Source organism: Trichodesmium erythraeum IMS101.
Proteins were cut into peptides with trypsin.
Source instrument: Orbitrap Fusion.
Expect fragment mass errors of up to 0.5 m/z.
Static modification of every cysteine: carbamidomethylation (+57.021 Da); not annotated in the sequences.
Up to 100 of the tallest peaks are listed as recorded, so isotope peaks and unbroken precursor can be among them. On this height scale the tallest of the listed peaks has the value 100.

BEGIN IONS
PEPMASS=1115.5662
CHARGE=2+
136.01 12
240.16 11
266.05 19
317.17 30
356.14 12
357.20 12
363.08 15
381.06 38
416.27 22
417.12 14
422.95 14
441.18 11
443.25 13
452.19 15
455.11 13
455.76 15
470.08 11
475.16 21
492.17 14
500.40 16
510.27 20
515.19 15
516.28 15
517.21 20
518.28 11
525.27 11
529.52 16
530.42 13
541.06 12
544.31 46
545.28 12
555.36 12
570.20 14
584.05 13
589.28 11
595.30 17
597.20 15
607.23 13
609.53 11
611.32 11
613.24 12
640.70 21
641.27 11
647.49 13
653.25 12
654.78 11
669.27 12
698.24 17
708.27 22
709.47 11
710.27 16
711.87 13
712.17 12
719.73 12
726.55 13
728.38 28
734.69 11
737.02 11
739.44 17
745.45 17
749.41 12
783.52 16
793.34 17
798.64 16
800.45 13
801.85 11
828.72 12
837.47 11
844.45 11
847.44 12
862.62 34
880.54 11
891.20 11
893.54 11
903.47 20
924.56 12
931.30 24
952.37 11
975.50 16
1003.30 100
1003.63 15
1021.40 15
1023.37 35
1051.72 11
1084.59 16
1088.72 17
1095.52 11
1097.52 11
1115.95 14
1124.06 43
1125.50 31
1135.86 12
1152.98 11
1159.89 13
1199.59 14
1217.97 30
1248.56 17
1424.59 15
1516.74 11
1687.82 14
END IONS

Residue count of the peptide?
Residues: 21.

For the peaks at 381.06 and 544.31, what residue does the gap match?
The distance between the peaks is 163.25, which fits the residue mass of tyrosine (Y), 163.06.

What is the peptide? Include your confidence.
{"HQDYPGSNNGSGLFQVLVGLK": "very strong"}

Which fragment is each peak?
y3 317.17, y4 416.27, y8 903.47, y12^2 609.53, b2 266.05, b3 381.06, b4 544.31, b5 641.27, b6 698.24, y7-NH3 739.44, b3-H2O 363.08, a5 613.24, imm(Y) 136.01, b4 M+1 545.28